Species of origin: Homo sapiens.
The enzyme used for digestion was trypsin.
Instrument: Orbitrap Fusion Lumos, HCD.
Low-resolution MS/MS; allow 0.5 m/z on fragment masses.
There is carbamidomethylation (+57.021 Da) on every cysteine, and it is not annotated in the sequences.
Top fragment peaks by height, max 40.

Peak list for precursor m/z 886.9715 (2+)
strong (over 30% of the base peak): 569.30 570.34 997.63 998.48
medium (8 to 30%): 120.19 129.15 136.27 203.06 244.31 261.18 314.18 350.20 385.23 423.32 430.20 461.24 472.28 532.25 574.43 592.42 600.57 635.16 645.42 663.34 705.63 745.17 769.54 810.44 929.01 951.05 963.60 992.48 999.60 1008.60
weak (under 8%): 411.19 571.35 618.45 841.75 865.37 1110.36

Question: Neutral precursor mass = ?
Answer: M = (m/z − 1.00728) × 2 = 1771.928 Da.

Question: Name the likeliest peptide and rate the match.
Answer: AMFLEAIPMSIPPEVK
How sure: 99%
Alternatives: n/a

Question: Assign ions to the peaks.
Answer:
- immonium F, 120.19
- y1-H2O, 129.15
- b2, 203.06
- b3, 350.20
- y4, 472.28
- y5, 569.30
- y5 isotope, 570.34
- b5-H2O, 574.43
- b5, 592.42
- b6-H2O, 645.42
- b6, 663.34
- y7, 769.54
- y9, 997.63
- y9 isotope, 998.48

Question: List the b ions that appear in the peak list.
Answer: b2, b3, b5 and b6.